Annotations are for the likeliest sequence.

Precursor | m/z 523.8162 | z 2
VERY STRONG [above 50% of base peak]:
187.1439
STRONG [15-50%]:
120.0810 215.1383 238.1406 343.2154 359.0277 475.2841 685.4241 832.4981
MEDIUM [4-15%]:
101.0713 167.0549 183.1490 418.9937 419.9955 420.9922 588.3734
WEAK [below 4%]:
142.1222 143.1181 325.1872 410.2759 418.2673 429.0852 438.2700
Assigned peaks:
* 418.2673 = y4
* 475.2841 = y5 +G
* 588.3734 = y6 +L
* 685.4241 = y7 +P
* 343.2154 = y7^2
* 832.4981 = y8 +F
* 215.1383 = b2 +TI
* 187.1439 = a2
* 325.1872 = internal PLGG
* 438.2700 = internal PLGGL
* 120.0810 = Imm-F
Peptide call: TIFPLGGLTK
Certainty: 99%
Modifications: none | Elemental formula: C50H83N11O13 | Bonds covered: 5 of 9 | Protein: Mitochondrial tRNA-specific 2-thiouridylase 1 (TRMU, O75648) | Species: Homo sapiens | Observed mass: 1045.618 Da

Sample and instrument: Species: Homo sapiens. Digestion of the proteins employed trypsin. Fragmentation: HCD; instrument: Q Exactive.